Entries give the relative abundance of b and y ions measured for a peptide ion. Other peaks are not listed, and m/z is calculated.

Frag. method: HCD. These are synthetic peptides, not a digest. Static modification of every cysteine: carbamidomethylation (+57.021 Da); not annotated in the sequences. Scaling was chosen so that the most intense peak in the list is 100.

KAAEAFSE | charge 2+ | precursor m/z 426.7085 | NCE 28
148.060 100 = y1
235.092 62 = y2
353.182 8 = b7^2
471.256 41 = b5
618.325 81 = b6
705.357 22 = b7

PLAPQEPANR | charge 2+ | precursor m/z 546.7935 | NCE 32
175.119 3 = y1
211.144 64 = b2
282.181 40 = b3
406.206 46 = y7^2
441.725 15 = y8^2
457.252 26 = y4
586.294 10 = y5
636.335 1 = b6
714.353 10 = y6
811.406 100 = y7
882.443 40 = y8
995.527 9 = y9

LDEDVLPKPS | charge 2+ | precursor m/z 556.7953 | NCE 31
106.050 9 = y1
203.103 84 = y2
229.118 71 = b2
331.198 19 = y3
358.161 11 = b3
428.250 100 = y4
473.188 22 = b4
541.334 55 = y5
572.256 20 = b5
640.403 24 = y6
685.340 3 = b6
755.430 22 = y7
884.472 36 = y8
999.499 31 = y9

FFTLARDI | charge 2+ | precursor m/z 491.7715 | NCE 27
132.102 2 = y1
294.179 1 = y5^2
295.144 18 = b2
396.192 5 = b3
403.230 3 = y3
426.224 2 = b7^2
474.267 22 = y4
587.351 23 = y5
688.399 100 = y6
835.467 14 = y7

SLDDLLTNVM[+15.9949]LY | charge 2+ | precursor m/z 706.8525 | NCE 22
182.081 62 = y1
201.123 23 = b2
295.165 83 = y2
316.150 15 = b3
431.177 29 = b4
442.201 61 = y3
541.269 25 = y4
544.261 59 = b5
655.312 35 = y5
657.345 66 = b6
756.360 100 = y6
758.393 27 = b7
869.444 48 = y7
872.436 12 = b8
971.504 37 = b9
982.528 7 = y8
1097.555 3 = y9
1118.540 79 = b10
1212.582 4 = y10
1231.624 31 = b11